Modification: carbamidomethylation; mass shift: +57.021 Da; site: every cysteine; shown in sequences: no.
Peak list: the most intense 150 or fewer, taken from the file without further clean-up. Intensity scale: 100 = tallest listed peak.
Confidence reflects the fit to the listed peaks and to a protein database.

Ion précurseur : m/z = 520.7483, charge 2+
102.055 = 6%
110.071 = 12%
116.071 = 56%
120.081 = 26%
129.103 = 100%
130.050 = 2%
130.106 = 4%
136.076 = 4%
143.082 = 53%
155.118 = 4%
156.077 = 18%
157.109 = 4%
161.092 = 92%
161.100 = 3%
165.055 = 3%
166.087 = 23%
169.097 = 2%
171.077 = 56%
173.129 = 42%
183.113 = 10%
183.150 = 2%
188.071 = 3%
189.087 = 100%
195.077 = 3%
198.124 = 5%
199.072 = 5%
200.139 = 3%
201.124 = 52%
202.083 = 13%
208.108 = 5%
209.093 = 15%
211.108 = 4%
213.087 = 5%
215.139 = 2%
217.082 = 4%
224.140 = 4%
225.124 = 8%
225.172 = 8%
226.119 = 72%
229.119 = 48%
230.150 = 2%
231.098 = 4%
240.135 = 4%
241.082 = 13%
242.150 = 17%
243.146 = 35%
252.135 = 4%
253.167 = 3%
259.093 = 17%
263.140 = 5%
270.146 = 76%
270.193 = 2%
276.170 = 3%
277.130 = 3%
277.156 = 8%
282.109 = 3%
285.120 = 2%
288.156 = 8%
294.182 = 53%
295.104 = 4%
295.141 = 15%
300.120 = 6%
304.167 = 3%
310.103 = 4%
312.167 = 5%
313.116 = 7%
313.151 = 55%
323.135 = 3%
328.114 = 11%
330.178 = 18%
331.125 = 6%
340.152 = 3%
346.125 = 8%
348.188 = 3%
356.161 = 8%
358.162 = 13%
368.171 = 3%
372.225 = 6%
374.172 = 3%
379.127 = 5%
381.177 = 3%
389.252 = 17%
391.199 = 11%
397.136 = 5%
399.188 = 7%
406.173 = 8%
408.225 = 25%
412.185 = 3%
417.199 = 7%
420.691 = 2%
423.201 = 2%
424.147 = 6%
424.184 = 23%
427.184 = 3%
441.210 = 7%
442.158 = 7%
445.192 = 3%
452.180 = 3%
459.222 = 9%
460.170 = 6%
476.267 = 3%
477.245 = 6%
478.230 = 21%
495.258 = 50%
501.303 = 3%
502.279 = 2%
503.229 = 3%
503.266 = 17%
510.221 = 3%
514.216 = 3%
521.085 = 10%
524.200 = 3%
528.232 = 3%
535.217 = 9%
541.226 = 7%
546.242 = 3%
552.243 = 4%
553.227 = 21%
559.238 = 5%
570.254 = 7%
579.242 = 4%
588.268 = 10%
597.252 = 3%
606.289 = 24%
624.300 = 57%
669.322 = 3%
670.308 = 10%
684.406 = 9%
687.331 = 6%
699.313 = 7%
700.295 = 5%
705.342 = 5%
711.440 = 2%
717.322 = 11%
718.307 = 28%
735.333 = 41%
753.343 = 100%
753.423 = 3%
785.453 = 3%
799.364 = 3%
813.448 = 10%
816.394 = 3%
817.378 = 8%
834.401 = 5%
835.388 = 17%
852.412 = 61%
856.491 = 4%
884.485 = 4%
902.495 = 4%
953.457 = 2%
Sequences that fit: {"STVEESNKF": 0.99}
Modified residues: none
Molecular formula: C44H69N11O18
Monoisotopic mass: 1039.4822 Da
Precursor error: -0.2 ppm
Matched intensity: 58%
Bond coverage: 8 of 8
Protein match: Probable methylmalonyl-CoA mutase, mitochondrial (mmcm-1, Q23381)
Protein positions: 106-114
Order not shown by the fragments: none
What each peak is:
166.087,y(1) +F
294.182,y(2) +K
408.225,y(3) +N
495.258,y(4) +S
624.300,y(5) +E
753.343,y(6) +E
852.412,y(7) +V
953.457,y(8) +T
189.087,b(2) +ST
288.156,b(3) +V
417.199,b(4) +E
546.242,b(5) +E
276.170,y(2)-18
277.156,y(2)-17
391.199,y(3)-17
477.245,y(4)-18
478.230,y(4)-17
606.289,y(5)-18
735.333,y(6)-18
368.171,y(6)-18^2
834.401,y(7)-18
835.388,y(7)-17
171.077,b(2)-18
270.146,b(3)-18
399.188,b(4)-18
528.232,b(5)-18
161.092,a(2)
173.129,internal TV-28
183.113,internal TV-18
199.072,internal ES-18
201.124,internal TV
202.083,internal SN
211.108,internal VE-18
217.082,internal ES
229.119,internal VE
231.098,internal EE-28
241.082,internal EE-18
243.146,internal NK
259.093,internal EE
312.167,internal SNK-18
313.116,internal ESN-18
328.114,internal EES-18
330.178,internal SNK
331.125,internal ESN
340.152,internal VEE-18
346.125,internal EES
358.162,internal VEE
445.192,internal VEES
459.222,internal ESNK
460.170,internal EESN
102.055,imm. E
120.081,imm. F

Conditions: Organism: Caenorhabditis elegans. Sample details: strain: syp-4::ha(ie29); gfp::cosa-1(meIs8); genotype: HA-tagged SYP-4, GFP-tagged COSA-1; material: meiotic nuclei from germline; time: young adult (48 hours after L1); medium: peptone-enriched nematode growth medium with E. coli OP50; treatment: bait: anti-HA antibody (SYP-4::HA); extract: anti-HA immunoprecipitation, in-gel digestion. Proteolytic enzyme: chymotrypsin.